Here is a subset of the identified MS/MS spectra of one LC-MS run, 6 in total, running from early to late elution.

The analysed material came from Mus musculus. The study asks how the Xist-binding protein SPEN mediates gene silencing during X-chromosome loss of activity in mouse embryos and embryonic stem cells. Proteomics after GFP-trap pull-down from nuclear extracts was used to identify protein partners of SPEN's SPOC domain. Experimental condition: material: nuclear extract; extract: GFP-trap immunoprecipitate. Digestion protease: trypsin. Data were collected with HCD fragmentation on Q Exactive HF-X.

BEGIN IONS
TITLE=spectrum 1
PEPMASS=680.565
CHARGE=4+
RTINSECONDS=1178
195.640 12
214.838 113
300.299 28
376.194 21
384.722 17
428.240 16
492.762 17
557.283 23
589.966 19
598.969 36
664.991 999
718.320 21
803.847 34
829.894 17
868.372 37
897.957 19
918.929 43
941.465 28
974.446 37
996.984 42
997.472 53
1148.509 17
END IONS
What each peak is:
ion	m/z
y10	1148.509
y13++	718.320
y15++	803.847
y16++	868.372
b6++	384.722
b7++	428.240
b8++	492.762
b9++	557.283
b15++	829.894
First choice: RKPKEESEEGNSAESAAEERDQDK
Assignment confidence: 0.90
Modified residues: none
Bond coverage: 7 of 23
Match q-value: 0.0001
Observed mass: 2718.231 Da
Residues the ladder does not order: R1-E6, G10-N11, S12-E14, A16-K24

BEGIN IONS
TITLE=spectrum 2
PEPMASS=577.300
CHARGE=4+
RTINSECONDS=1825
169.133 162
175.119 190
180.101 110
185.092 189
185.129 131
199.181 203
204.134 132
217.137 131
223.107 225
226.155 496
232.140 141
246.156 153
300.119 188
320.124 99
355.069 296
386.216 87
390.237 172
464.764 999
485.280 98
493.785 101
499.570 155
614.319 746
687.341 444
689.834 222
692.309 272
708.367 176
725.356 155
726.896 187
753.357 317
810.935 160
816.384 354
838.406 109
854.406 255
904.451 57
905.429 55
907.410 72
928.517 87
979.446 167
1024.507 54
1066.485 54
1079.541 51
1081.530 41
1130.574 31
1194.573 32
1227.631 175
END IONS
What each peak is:
ion	m/z
y2	204.134
y4	390.237
y9	928.517
y9++	464.764
y11	1130.574
y12	1227.631
y12++	614.319
y14++	726.896
y16++	810.935
b2	185.092
b3	300.119
b9	854.406
b11	1079.541
b14++	689.834
PK internal	226.155
First choice: SPDGNKSPAPKPSDLRPGDVSGK
Assignment confidence: 0.90
Modified residues: none
Bond coverage: 9 of 22
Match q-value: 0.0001
Observed mass: 2305.171 Da
Residues the ladder does not order: S1-P2, G4-S7, P8-A9, P10-K11, S13-D14, L15-D19, V20-S21, G22-K23

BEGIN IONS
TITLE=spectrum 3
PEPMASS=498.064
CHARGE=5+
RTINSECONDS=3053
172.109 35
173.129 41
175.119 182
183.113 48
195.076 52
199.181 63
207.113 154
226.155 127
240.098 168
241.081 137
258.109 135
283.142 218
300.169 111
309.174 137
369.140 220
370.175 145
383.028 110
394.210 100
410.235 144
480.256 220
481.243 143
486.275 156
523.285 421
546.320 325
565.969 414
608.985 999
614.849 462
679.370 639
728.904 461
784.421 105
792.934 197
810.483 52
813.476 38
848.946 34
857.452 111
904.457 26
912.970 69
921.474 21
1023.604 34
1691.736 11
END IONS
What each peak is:
ion	m/z
y1	175.119
y8++	546.320
y9++	614.849
y9+++	410.235
y10++	679.370
y11++	728.904
y11+++	486.275
y12++	792.934
y13++	857.452
b2	226.155
y12-NH3++	784.421
y13-NH3++	848.946
y14-NH3++	912.970
b4-NH3	394.210
b5-H2O	480.256
b5-NH3	481.243
QE-H2O internal	240.098
QE internal	258.109
PGQ internal	283.142
First choice: KPGQSFQEQVEHYRDKLLQR
Assignment confidence: 0.90
Modified residues: none
Bond coverage: 8 of 19
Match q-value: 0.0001
Observed mass: 2485.284 Da
Residues the ladder does not order: K1-P2, G3-Q7, Y13-Q19

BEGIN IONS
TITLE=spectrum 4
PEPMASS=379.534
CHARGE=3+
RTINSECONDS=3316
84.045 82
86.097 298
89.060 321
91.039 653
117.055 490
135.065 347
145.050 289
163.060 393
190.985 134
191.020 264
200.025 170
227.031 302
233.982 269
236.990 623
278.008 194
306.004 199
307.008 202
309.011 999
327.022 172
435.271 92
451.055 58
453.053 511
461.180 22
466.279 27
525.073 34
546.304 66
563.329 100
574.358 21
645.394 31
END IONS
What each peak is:
ion	m/z
y3	435.271
y4	563.329
b4	461.180
y4-NH3	546.304
immonium Q-NH3	84.045
immonium L/I	86.097
First choice: MNQSLQLFR
Assignment confidence: 0.90
Modified residues: none
Bond coverage: 3 of 8
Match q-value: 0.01
Observed mass: 1135.580 Da
Residues the ladder does not order: M1-S4, L7-R9

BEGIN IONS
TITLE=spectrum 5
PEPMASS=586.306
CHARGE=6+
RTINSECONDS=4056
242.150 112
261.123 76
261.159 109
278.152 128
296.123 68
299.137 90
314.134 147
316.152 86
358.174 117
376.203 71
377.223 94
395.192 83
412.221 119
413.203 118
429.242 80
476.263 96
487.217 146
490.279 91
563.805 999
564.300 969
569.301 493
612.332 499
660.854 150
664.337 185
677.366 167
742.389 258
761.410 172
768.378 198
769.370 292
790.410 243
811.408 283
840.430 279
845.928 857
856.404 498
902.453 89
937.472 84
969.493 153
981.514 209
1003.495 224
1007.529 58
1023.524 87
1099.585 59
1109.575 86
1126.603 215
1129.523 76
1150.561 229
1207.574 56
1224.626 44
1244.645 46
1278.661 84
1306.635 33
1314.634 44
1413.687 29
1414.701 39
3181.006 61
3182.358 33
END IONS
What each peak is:
ion	m/z
y2	278.152
y3	377.223
y6	677.366
y7	840.430
y8	1003.495
y9	1150.561
y10	1278.661
y14++	845.928
b2	261.159
b10	1126.603
b10++	563.805
b10+++	376.203
b11++	612.332
b12++	660.854
b13++	742.389
y2-NH3	261.123
b10-NH3	1109.575
PES-H2O internal	296.123
PES internal	314.134
ESV internal	316.152
PPY internal	358.174
PESV internal	413.203
PPYE internal	487.217
First choice: FLEHKGPVFAPPYEPLPESVKFYYDGKVMK
Assignment confidence: 0.90
Modified residues: none
Bond coverage: 13 of 29
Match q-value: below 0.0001
Observed mass: 3511.792 Da
Residues the ladder does not order: F1-L2, E3-A10, E14-L16, P17-V20, D25-K27, M29-K30

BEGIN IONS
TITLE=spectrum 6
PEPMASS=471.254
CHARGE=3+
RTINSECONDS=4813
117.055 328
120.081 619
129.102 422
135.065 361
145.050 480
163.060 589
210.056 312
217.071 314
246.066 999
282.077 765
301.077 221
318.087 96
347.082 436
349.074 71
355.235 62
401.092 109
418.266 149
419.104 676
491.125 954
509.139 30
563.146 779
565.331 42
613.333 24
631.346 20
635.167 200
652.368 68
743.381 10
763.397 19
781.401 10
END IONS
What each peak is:
ion	m/z
y4	418.266
y5	565.331
y6	652.368
y7	781.401
b3	355.235
b5	631.346
y7-H2O	763.397
b5-H2O	613.333
immonium F	120.081
First choice: QLLEFESFSAKL
Assignment confidence: 0.90
Modified residues: none
Bond coverage: 5 of 11
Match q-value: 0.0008
Observed mass: 1410.740 Da
Residues the ladder does not order: Q1-L3, E4-F5, S9-L12